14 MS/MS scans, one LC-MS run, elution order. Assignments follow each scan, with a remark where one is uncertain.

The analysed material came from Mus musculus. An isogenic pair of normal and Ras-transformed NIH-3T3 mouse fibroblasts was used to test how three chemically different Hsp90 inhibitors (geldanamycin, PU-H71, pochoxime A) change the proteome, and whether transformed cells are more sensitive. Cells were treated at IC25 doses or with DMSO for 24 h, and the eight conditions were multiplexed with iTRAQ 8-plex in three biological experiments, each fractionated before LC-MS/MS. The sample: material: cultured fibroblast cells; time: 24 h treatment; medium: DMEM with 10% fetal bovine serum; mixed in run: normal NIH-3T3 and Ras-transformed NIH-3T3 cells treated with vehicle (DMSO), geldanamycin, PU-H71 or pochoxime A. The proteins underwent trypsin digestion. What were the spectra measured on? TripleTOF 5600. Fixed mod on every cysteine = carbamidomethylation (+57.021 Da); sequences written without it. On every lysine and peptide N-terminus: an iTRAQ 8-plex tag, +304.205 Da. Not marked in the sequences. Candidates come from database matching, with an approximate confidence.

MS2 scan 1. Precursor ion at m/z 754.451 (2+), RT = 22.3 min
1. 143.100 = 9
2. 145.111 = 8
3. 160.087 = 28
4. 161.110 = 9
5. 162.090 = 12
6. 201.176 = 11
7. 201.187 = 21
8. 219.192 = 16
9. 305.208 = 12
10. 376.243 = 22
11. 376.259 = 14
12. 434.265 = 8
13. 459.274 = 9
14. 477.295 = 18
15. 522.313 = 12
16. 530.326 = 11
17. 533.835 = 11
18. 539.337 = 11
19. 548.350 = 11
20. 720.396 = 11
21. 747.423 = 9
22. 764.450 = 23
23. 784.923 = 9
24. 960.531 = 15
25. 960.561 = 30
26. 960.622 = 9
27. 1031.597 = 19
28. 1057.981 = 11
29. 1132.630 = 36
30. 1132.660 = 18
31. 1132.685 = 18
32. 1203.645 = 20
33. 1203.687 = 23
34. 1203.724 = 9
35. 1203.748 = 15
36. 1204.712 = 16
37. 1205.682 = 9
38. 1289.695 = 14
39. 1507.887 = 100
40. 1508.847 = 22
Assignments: 539.337 y5; 764.450 y7 +PQ; 960.561 y9 +PV; 1031.597 y10 +A; 1132.660 y11 +T; 376.243 b1 +A; 477.295 b2 +T; 522.313 y5-NH3; 747.423 y7-NH3; 530.326 b3-H2O; 1203.687 b10-NH3; 1507.887 prec
Call: ATAPVPQPGPIR (0.90)
PTMs: only the fixed ones | Molecular formula: C61[13C]7H114N19[15N]O18 | Share of listed intensity explained: 43% | Bonds covered: 5 of 11 | Organism: Mus musculus | Observed mass: 1506.887 Da

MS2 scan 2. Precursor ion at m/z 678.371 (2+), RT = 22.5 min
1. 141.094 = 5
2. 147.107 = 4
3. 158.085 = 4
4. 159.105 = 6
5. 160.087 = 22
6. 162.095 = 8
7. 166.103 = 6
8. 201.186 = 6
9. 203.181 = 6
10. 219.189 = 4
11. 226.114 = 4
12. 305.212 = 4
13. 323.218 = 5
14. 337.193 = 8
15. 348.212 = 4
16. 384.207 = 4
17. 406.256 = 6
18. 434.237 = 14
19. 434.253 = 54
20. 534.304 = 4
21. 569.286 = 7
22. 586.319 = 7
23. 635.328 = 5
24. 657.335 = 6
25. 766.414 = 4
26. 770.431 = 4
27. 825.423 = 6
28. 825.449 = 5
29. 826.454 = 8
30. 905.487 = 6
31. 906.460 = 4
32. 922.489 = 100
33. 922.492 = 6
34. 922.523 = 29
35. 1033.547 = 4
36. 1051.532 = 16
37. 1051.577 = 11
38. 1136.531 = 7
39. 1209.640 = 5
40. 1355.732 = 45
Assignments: 586.319 y5; 657.335 y6 +A; 825.449 y8 +PA; 922.489 y9 +P; 434.253 b1 +E; 770.431 b5; 569.286 y5-NH3; 406.256 a1; 1355.732 prec; 434.237 internal-PPAAP; 305.212 intact tag
Call: EPPAAPGAWR (0.90)
PTMs: only the fixed ones | Molecular formula: C55[13C]7H94N17[15N]O16 | Share of listed intensity explained: 55% | Bonds covered: 4 of 9 | Organism: Mus musculus | Observed mass: 1354.727 Da

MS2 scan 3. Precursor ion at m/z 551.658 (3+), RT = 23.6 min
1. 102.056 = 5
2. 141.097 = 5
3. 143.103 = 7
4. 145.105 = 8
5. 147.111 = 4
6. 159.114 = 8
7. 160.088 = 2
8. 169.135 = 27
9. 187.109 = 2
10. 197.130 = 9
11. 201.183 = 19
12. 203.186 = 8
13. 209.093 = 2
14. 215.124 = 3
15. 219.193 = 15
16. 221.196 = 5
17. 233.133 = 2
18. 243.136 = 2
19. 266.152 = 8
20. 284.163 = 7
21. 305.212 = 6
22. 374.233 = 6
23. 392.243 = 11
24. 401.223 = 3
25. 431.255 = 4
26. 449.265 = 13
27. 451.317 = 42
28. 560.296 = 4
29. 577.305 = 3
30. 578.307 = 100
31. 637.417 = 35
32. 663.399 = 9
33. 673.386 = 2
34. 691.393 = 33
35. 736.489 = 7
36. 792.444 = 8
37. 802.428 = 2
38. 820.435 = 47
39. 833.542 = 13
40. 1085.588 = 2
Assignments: 451.317 y1 +K; 637.417 y3 +SV; 736.489 y4 +V; 833.542 y5 +P; 392.243 b1 +S; 449.265 b2 +G; 578.307 b3 +E; 691.393 b4 +I; 820.435 b5 +E; 431.255 b2-H2O; 560.296 b3-H2O; 673.386 b4-H2O; 802.428 b5-H2O; 663.399 a4; 792.444 a5; 159.114 internal-VS-CO; 169.135 internal-PV-CO; 187.109 internal-VS; 197.130 internal-PV; 102.056 imm(E); 305.212 intact tag
Call: SGEIEPVSVK (0.99)
PTMs: only the fixed ones | Molecular formula: C59[13C]14H125N17[15N]2O23 | Share of listed intensity explained: 78% | Bonds covered: 8 of 9 | Observed mass: 1651.952 Da

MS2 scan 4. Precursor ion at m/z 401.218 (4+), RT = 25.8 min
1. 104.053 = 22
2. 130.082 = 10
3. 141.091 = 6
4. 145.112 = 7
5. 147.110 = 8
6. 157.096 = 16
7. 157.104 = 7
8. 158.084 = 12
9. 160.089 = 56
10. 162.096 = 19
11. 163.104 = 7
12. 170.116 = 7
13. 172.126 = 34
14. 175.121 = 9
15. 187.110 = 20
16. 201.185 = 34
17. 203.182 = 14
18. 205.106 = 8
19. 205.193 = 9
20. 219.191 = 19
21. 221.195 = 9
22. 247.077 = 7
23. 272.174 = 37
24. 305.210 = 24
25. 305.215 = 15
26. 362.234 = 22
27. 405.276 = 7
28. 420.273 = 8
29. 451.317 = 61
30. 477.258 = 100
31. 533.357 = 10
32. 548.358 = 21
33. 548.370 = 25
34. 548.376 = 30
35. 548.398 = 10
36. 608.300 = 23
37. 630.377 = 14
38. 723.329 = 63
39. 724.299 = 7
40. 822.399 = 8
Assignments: 451.317 y1 +K; 548.370 y2 +P; 362.234 b1 +G; 477.258 b2 +D; 608.300 b3 +M; 723.329 b4 +D; 822.399 b5 +V; 104.053 imm(M); 305.210 intact tag
Call: GDMDVTMPK (0.99)
PTMs: only the fixed ones | Molecular formula: C54[13C]14H116N16[15N]2O21S2 | Share of listed intensity explained: 42% | Bonds covered: 7 of 8 | Organism: Mus musculus | Observed mass: 1600.843 Da

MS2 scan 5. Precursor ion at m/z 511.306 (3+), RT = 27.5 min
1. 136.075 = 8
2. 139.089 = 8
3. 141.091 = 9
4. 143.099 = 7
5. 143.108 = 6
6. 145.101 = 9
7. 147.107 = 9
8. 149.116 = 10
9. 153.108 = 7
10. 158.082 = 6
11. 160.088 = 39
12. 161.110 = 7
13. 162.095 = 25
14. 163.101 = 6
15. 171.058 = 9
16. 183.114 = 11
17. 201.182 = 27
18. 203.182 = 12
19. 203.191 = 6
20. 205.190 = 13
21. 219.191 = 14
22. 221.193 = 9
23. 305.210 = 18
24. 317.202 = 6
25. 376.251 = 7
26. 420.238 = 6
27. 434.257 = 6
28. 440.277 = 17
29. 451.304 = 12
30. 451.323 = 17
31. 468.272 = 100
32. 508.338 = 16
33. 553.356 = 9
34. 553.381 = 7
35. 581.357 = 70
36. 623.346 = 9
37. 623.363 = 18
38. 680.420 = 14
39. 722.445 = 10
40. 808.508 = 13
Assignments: 451.323 y1 +K; 722.445 y3 +RD; 468.272 b1 +Y; 581.357 b2 +L; 440.277 a1; 553.356 a2; 136.075 imm(Y); 305.210 intact tag
Call: YLTQRDK (0.95)
PTMs: only the fixed ones | Molecular formula: C54[13C]14H114N18[15N]2O19 | Share of listed intensity explained: 41% | Bonds covered: 4 of 6 | Observed mass: 1530.896 Da

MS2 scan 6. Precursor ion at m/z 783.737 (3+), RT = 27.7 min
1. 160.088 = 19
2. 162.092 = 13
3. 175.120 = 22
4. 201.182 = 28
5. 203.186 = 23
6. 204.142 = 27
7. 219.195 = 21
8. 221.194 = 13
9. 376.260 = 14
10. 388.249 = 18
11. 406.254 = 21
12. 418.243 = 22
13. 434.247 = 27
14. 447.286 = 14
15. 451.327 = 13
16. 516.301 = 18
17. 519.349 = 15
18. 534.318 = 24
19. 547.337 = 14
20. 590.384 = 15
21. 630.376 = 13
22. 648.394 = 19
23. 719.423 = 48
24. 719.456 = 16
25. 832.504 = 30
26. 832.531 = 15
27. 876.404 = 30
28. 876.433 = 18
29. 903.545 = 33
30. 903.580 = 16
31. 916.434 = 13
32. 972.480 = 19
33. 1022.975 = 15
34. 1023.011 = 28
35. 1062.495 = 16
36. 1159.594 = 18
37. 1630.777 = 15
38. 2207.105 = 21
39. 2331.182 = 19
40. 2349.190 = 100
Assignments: 175.120 y1 +R; 418.243 y4 +AAT; 876.404 y8; 1630.777 y15; 972.480 y18++ +LAE; 406.254 b1 +T; 519.349 b2 +L; 590.384 b3 +A; 719.423 b4 +E; 832.504 b5 +I; 2349.190 prec
Call: TLAEINANRADAEEEAATR (0.90)
PTMs: only the fixed ones | Molecular formula: C89[13C]7H161N30[15N]O37 | Share of listed intensity explained: 38% | Bonds covered: 8 of 18 | Organism: Mus musculus | Observed mass: 2348.189 Da

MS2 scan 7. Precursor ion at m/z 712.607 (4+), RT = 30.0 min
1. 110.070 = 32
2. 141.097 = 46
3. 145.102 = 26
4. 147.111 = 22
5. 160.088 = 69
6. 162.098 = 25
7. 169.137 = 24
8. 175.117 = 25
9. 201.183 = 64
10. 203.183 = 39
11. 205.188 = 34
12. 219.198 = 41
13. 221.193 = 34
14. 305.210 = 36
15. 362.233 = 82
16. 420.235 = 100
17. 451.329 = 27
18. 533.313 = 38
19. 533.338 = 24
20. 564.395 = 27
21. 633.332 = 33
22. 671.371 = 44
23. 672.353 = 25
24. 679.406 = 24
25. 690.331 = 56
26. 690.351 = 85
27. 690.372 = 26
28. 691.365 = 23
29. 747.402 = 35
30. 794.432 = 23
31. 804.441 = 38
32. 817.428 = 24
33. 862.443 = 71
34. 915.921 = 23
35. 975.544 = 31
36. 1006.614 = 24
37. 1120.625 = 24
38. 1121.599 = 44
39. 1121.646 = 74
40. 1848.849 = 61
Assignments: 175.117 y1 +R; 633.332 y7; 690.351 y8 +G; 362.233 b1 +G; 671.371 b4 +PPD; 1848.849 b14; 862.443 y17-NH3++; 915.921 b14-H2O++; 305.210 intact tag
Call: GPPDFSSDEEREPTPVLGSGASVGR (0.90)
PTMs: only the fixed ones | Molecular formula: C114[13C]7H191N34[15N]O44 | Share of listed intensity explained: 29% | Bonds covered: 6 of 24 | Organism: Mus musculus | Observed mass: 2846.399 Da

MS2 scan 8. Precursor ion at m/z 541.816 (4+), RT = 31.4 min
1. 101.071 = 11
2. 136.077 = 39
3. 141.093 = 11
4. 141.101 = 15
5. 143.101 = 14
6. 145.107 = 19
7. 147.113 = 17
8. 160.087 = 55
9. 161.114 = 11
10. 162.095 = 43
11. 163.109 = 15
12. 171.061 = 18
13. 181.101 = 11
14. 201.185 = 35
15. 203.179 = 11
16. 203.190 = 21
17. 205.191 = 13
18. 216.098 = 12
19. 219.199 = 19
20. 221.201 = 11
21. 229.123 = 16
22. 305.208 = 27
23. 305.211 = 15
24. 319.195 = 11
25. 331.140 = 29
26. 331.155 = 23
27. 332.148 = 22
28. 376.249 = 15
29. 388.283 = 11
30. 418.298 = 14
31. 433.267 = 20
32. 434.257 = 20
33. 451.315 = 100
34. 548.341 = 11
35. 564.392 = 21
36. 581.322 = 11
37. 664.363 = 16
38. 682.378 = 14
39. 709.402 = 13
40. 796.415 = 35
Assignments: 451.315 y1 +K; 433.267 b1 +Q; 101.071 imm(Q); 305.211 intact tag
Call: QSQQLDLLQQQVK (0.60)
Observed mass: 2163.235 Da

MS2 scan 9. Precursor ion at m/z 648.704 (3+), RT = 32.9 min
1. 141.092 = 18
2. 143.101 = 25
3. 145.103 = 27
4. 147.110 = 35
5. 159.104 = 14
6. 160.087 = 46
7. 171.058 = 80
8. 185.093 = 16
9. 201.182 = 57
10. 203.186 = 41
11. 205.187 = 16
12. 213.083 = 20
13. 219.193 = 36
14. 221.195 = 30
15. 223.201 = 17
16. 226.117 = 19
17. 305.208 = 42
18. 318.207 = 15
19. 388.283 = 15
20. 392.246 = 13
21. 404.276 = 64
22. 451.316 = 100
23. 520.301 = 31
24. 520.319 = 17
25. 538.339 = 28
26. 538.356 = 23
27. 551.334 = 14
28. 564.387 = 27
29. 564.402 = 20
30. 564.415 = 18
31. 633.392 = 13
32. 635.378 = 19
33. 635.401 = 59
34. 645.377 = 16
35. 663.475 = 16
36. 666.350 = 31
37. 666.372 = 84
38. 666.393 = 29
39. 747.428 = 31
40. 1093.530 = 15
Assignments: 451.316 y1 +K; 564.402 y2 +L; 663.475 y3 +V; 392.246 b1 +S; 520.301 b3 +GA; 633.392 b4 +L; 747.428 b5 +N
Call: SGALNSNDAFVLK (0.99)
PTMs: only the fixed ones | Molecular formula: C72[13C]14H142N22[15N]2O26 | Share of listed intensity explained: 18% | Bonds covered: 7 of 12 | Organism: Mus musculus | Observed mass: 1943.090 Da

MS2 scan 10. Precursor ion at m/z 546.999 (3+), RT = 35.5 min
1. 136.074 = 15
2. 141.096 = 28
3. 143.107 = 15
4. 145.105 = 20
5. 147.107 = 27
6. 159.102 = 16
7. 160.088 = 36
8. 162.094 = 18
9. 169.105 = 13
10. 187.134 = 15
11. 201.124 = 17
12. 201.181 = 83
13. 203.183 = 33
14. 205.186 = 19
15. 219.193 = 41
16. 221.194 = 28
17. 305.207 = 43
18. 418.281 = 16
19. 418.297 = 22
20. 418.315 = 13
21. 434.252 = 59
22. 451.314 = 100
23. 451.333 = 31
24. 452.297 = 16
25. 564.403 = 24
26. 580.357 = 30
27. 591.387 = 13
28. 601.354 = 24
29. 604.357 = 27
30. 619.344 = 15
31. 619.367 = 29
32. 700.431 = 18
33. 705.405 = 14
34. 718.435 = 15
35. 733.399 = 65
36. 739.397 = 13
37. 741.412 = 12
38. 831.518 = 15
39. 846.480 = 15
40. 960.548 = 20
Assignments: 451.314 y1 +K; 580.357 y2 +E; 418.297 b1 +L; 619.367 b3 +NS; 718.435 b4 +V; 831.518 b5 +L; 601.354 b3-H2O; 700.431 b4-H2O
Call: LNSVLEVEK (0.99)
PTMs: only the fixed ones | Molecular formula: C59[13C]14H127N17[15N]2O22 | Share of listed intensity explained: 24% | Bonds covered: 6 of 8 | Organism: Mus musculus | Observed mass: 1637.975 Da

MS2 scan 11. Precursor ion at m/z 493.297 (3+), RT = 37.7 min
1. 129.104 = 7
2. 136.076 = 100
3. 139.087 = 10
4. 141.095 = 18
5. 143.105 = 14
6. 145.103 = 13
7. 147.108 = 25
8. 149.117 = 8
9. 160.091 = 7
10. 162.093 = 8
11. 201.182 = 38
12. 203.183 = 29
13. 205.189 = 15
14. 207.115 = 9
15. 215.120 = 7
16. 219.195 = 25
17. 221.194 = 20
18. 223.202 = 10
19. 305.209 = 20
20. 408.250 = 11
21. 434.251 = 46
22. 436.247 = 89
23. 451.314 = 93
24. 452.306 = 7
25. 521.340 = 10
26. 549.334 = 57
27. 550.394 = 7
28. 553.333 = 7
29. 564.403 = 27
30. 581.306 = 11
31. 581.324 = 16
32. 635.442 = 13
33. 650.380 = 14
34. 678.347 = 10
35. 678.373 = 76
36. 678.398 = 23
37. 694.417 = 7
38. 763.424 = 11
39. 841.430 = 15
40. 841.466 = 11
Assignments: 451.314 y1 +K; 550.394 y2 +V; 434.251 b1 +E; 581.324 b2 +F; 694.417 b3 +I; 763.424 b4-H2O; 553.333 a2
Call: EFISFVK (0.99)
PTMs: only the fixed ones | Molecular formula: C57[13C]14H112N14[15N]2O17 | Share of listed intensity explained: 20% | Bonds covered: 5 of 6 | Organism: Mus musculus | Observed mass: 1476.869 Da

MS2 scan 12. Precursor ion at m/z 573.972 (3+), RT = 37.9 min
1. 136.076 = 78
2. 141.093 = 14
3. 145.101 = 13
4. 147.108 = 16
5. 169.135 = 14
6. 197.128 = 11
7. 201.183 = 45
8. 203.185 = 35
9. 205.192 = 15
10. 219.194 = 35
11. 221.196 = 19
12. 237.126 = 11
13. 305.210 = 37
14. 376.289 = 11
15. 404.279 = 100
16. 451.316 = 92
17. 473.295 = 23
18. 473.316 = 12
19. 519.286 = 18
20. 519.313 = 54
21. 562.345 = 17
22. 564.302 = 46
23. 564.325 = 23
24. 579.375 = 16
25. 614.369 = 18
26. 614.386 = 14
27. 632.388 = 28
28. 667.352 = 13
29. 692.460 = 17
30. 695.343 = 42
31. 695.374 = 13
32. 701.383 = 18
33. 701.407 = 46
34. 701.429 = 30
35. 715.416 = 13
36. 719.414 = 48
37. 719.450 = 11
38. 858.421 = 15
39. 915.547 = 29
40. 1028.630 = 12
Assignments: 451.316 y1 +K; 614.386 y2 +Y; 715.416 y3 +T; 404.279 b1 +V; 564.302 b2 +C; 695.343 b3 +M; 858.421 b4 +Y; 376.289 a1; 667.352 a3; 136.076 imm(Y); 305.210 intact tag
Call: VCMYFTYK (0.99)
PTMs: only the fixed ones | Molecular formula: C66[13C]14H122N16[15N]2O19S2 | Share of listed intensity explained: 41% | Bonds covered: 7 of 7 | Organism: Mus musculus | Observed mass: 1718.894 Da

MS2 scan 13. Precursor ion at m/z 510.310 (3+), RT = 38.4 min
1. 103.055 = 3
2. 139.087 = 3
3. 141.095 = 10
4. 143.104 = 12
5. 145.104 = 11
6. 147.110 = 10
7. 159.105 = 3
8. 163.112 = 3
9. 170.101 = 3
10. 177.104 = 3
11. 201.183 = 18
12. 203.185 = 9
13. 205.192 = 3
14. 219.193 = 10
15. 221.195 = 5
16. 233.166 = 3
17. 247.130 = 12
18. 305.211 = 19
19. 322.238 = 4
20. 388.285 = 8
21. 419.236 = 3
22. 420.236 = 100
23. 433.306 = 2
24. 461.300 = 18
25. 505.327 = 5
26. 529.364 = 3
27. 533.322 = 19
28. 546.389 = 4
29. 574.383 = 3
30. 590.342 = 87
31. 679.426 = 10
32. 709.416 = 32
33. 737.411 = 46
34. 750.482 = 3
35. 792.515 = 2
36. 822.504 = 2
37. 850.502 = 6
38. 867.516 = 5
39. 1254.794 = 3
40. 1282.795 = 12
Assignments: 247.130 y2 +LD; 679.426 y3 +K; 792.515 y4 +I; 420.236 b1 +D; 533.322 b2 +I; 590.342 b3 +G; 737.411 b4 +F; 850.502 b5 +I; 1282.795 b6 +K; 505.327 a2; 709.416 a4; 822.504 a5; 1254.794 a6; 546.389 internal-IK; 750.482 internal-GFIK; 305.211 intact tag
Call: DIGFIKLD (0.99)
PTMs: only the fixed ones | Molecular formula: C57[13C]14H117N15[15N]2O19 | Share of listed intensity explained: 70% | Bonds covered: 6 of 7 | Organism: Mus musculus | Observed mass: 1527.908 Da

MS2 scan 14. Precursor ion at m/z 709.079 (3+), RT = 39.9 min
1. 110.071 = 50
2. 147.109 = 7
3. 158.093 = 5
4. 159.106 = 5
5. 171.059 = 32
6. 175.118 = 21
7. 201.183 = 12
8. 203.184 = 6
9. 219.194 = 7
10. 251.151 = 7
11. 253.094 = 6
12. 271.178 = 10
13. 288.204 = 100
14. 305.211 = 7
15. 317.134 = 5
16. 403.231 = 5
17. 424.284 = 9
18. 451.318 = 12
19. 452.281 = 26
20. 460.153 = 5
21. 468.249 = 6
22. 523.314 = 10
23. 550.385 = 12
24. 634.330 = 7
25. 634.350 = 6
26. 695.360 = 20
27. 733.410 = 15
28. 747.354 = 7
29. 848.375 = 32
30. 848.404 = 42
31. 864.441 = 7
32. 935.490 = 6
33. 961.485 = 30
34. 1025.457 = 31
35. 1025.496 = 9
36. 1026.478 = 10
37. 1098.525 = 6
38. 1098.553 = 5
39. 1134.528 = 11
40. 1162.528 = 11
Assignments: 451.318 y1 +K; 550.385 y2 +V; 634.350 b3 +SQN; 733.410 b4 +V; 864.441 b5 +M; 935.490 b6 +A; 305.211 intact tag
Call: SQNVMAAASIANIVK (0.90)
PTMs: only the fixed ones | Molecular formula: C78[13C]14H161N25[15N]2O27S | Share of listed intensity explained: 11% | Bonds covered: 6 of 14 | Organism: Mus musculus | Observed mass: 2124.215 Da